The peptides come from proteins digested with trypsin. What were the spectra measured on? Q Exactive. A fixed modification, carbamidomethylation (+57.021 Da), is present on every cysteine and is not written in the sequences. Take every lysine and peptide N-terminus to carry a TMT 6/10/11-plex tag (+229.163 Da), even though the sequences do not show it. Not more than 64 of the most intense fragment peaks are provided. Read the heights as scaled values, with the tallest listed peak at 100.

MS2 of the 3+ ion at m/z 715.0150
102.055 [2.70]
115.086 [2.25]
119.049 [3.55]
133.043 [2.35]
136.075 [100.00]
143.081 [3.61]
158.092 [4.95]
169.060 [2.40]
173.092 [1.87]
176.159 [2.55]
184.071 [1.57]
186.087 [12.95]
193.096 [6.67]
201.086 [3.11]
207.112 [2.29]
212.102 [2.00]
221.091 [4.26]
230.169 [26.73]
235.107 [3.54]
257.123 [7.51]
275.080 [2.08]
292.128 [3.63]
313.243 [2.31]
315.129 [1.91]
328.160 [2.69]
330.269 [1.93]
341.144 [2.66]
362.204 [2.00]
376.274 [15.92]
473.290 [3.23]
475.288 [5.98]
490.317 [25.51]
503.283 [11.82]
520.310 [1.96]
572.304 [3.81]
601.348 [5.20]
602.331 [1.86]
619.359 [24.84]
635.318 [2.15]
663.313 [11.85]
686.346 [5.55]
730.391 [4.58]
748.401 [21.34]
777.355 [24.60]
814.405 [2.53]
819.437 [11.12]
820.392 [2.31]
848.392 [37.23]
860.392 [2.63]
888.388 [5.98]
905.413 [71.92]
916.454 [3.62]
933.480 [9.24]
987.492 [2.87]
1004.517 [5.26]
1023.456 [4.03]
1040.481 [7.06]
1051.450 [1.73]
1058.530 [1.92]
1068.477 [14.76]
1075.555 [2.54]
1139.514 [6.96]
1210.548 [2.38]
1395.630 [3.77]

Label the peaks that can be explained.
y(1) at 376.274; y(2) at 490.317; y(3) at 619.359; y(4) at 748.401; y(5) at 819.437; y(6) at 933.480; y(7) at 1004.517; y(8) at 1075.555; b(2) at 503.283; b(3) at 663.313; b(4) at 777.355; b(5) at 848.392; b(6) at 905.413; b(7) at 1068.477; b(8) at 1139.514; b(9) at 1210.548; b(11) at 1395.630; y(2)-NH3 at 473.290; y(3)-H2O at 601.348; y(3)-NH3 at 602.331; y(4)-H2O at 730.391; y(6)-NH3 at 916.454; y(7)-NH3 at 987.492; y(8)-NH3 at 1058.530; b(6)-NH3 at 888.388; b(7)-NH3 at 1051.450; a(1) at 362.204; a(2) at 475.288; a(3) at 635.318; a(5) at 820.392; a(7) at 1040.481; internal-AA-CO at 115.086; internal-AA at 143.081; internal-NA-CO at 158.092; internal-AE-CO at 173.092; internal-NA at 186.087; internal-GY-CO at 193.096; internal-AE at 201.086; internal-YA-CO at 207.112; internal-GY at 221.091; internal-YA at 235.107; internal-AAN at 257.123; internal-CN at 275.080; internal-AGY at 292.128; internal-NAE at 315.129; internal-AANA at 328.160; imm(E) at 102.055; imm(C(cam)) at 133.043; imm(Y) at 136.075; cleaved tag at 230.169

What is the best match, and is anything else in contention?
- CICNAGYAANAEENK (99%)

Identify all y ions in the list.
y1, y2, y3, y4, y5, y6, y7 and y8.

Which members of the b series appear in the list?
b2, b3, b4, b5, b6, b7, b8, b9 and b11.

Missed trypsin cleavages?
No site was missed.

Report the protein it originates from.
Uncharacterized protein (NEMVEDRAFT_v1g11770, A7SBY8), residues 291 to 305; number of other genes with the same peptide: 1.